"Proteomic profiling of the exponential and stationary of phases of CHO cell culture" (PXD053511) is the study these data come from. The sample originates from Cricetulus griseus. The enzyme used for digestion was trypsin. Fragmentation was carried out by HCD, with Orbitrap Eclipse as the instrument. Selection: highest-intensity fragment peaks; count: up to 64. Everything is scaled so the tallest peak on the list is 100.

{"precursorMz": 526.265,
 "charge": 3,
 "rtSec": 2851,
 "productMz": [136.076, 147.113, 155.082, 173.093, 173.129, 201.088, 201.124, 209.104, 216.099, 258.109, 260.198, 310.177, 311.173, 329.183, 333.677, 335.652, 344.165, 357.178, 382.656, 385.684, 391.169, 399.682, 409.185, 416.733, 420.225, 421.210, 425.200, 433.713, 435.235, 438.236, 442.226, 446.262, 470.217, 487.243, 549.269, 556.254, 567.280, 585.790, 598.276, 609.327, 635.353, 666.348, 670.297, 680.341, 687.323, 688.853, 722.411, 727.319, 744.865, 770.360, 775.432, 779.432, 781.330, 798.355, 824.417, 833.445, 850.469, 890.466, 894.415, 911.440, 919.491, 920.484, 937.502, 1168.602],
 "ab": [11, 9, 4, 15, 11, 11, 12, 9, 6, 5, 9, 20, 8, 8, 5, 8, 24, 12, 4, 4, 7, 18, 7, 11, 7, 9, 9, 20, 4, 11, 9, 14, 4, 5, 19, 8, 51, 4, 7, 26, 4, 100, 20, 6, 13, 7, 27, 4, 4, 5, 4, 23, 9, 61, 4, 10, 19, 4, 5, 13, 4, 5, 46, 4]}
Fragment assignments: {"147.113": "y1 +K", "310.177": "y2 +Y", "438.236": "y3 +Q", "567.280": "y4 +E", "666.348": "y5 +V", "333.677": "y5^2", "779.432": "y6 +L", "1168.602": "y9 +FNQ", "688.853": "y11^2 +AH", "201.088": "b2 +AE", "409.185": "b4 +AH", "556.254": "b5 +F", "670.297": "b6 +N", "335.652": "b6^2", "798.355": "b7 +Q", "399.682": "b7^2", "911.440": "b8 +L", "420.225": "y3-H2O", "421.210": "y3-NH3", "549.269": "y4-H2O", "890.466": "y7-NH3", "680.341": "y11-NH3^2", "744.865": "y12-NH3^2", "781.330": "b7-NH3", "894.415": "b8-NH3", "173.093": "a2", "770.360": "a7", "209.104": "internal AH", "258.109": "internal EQ", "357.178": "internal VEQ", "470.217": "internal AHFN", "136.076": "immonium Y"}
Proposed sequence: AEAHFNQLVEQYK
Estimated probability: 99%
Modified residues: none
Formula: C71H105N19O22
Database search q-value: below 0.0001
Observed mass: 1575.773 Da
Order not fixed by the main ion series: A1-E2, A3-H4